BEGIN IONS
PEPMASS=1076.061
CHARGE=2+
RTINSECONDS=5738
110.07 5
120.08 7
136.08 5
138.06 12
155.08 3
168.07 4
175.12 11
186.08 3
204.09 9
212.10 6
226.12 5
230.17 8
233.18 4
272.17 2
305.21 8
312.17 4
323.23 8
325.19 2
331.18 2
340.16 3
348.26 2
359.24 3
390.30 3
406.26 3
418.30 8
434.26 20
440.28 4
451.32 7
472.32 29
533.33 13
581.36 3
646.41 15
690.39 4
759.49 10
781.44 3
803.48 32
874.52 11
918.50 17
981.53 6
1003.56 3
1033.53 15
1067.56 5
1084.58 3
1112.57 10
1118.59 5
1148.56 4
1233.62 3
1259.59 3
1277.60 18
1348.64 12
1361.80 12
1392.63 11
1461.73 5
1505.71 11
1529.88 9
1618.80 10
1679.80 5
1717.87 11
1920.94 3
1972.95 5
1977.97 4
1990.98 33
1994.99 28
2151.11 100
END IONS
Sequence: (+304.21)-EVLLDEDDDLW(+31.99)IALR (prob. 90%)
Mods: a TMTpro tag on the N-terminus and dioxidation on W11
Chemical formula: C89[13C]7H152N20[15N]2O33
Calculated mass: 2150.1068 Da
Explained intensity: 63%
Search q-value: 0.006
Species: Rattus norvegicus
Neutral mass: 2150.107 Da
Order not shown by the fragments: A13-L14
Peak identities:
ion	m/z
y1	175.12
cleaved tag	305.21
y3	359.24
a1	406.26
b1	434.26
y4	472.32
b2	533.33
b3	646.41
y5	690.39
b4	759.49
y6	803.48
b5	874.52
y7	918.50
b6	1003.56
y8	1033.53
precursor-NH3^2	1067.56
b7	1118.59
y9	1148.56
b8	1233.62
y10-H2O	1259.59
y10	1277.60
b9	1348.64
y11	1392.63
b10	1461.73
y12	1505.71
y13	1618.80
b11	1679.80
y14	1717.87
precursor	2151.11

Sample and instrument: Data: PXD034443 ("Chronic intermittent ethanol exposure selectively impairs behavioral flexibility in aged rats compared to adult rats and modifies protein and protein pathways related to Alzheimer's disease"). organism=Rattus norvegicus. Recorded for this sample: material: hippocampus; time: young adult (8 weeks old at start); tmt mix: ethanol gavage and water gavage rats; fraction: 12. For digestion, trypsin was used. The instrument was Q Exactive HF.